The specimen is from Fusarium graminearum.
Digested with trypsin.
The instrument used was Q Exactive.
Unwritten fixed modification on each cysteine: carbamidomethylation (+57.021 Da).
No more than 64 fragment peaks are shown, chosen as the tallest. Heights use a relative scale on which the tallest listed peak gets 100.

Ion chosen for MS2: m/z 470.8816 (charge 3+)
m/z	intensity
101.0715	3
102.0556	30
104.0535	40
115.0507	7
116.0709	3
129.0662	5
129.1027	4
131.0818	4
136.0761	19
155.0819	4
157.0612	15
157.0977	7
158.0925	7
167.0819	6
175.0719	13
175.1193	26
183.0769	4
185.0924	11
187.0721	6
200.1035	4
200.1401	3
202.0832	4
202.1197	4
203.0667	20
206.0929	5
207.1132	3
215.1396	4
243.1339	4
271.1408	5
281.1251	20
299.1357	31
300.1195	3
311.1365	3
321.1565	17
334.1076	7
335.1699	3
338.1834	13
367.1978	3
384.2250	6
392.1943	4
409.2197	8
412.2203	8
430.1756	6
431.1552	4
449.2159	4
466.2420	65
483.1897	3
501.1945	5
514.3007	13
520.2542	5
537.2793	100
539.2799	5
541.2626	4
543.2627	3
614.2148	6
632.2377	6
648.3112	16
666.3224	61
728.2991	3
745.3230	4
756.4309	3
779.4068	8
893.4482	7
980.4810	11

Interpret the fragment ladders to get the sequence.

The 3+ precursor ion, m/z 470.8816, has neutral mass 1409.623 Da.

y series | from C-terminus | start H2O + H+ (19.018):
y1 175.1193: +156.1015 = R
y2 338.1834: +163.0641 = Y
y3 409.2197: +71.0363 = A
y4 466.2420: +57.0223 = G
y5 537.2793: +71.0373 = A
y6 666.3224: +129.0431 = E
y7 779.4068: +113.0844 = L/I
y8 893.4482: +114.0414 = N
y9 980.4810: +87.0328 = S
Delta (MH+ - last y): 430.15 = a gap, not read here

b series, read from the N-terminus, beginning at a proton (1.007):
b2 203.0667: +202.0594 = possibly A + M, or D + S
b3 334.1076: +131.0409 = M
b ion 632.2377: +298.1301 = a gap, not read here
b ion 745.3230: +113.0853 = L/I

Across the two ladders, b 334.1076 to the complement of y 980.4810: 97.05 = P

Partial sequence: [202.0594 Da]MPSNLEAGAYR. Leu and Ile weigh the same, so both are written L.

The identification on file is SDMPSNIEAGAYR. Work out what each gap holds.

202.0594 = SD (calculated 202.059)
Its calculated mass is 1409.625 Da, and the precursor gives 1409.623.

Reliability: 0.99
Matched peaks: int. AG-CO 101.0715 | immonium E 102.0556 | immonium M 104.0535 | int. AG 129.0662 | immonium Y 136.0761 | int. PS-CO 157.0977 | y1-NH3 158.0925 | int. PS-H2O 167.0819 | a2 175.0719 | y1 175.1193 | int. PS 185.0924 | int. AGA 200.1035 | int. SN 202.0832 | b2 203.0667 | int. IE-CO 215.1396 | int. IE 243.1339 | int. PSN-H2O 281.1251 | int. PSN 299.1357 | y2-NH3 321.1565 | b3 334.1076 | y2 338.1834 | y3-NH3 392.1943 | y3 409.2197 | int. PSNI 412.2203 | int. MPSN 430.1756 | y4-NH3 449.2159 | y4 466.2420 | y5-NH3 520.2542 | y5 537.2793 | int. PSNIE 541.2626 | b6 632.2377 | y6-H2O 648.3112 | y6 666.3224 | b7-NH3 728.2991 | b7 745.3230 | y7 779.4068 | y8 893.4482 | y9 980.4810